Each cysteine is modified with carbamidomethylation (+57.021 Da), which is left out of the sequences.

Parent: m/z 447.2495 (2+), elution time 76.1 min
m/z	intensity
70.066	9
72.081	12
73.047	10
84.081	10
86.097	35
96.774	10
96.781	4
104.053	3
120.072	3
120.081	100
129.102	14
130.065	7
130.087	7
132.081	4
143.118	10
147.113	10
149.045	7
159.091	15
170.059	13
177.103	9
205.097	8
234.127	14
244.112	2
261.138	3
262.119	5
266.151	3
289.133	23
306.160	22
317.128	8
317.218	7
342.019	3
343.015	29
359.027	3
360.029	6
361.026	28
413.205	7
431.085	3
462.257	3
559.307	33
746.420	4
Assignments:
147.11 → y1+
317.22 → y3+
746.42 → y8+
205.10 → b2+
262.12 → b3+
129.10 → y1-H2O+
130.09 → y1-NH3+
177.10 → a2+
234.13 → a3+
72.08 → immonium V
84.08 → immonium K-NH3
86.10 → immonium L/I
104.05 → immonium M
120.08 → immonium F
Suggested sequence: FGGALMAVK
Confidence: very high
Other possibilities: nothing close
PTMs: none; Molecular formula: C41H68N10O10S; Theoretical neutral mass: 892.4841 Da; Explained intensity: 47%; Bonds covered: 5 of 8; Stretches of unproven order: A4-M6, A7-V8

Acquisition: Species in the dataset: Escherichia coli and Bacillus subtilis subsp. subtilis 6051-HGW. Experimental condition: strain: K12; material: cells; medium: M9 minimal medium with glucose; treatment: glucose-2-13C labeling; dose: 0% 13C2 glucose (natural abundance). Cleaved with trypsin. The fragmentation method was HCD, and the measurements were made on Q Exactive Plus.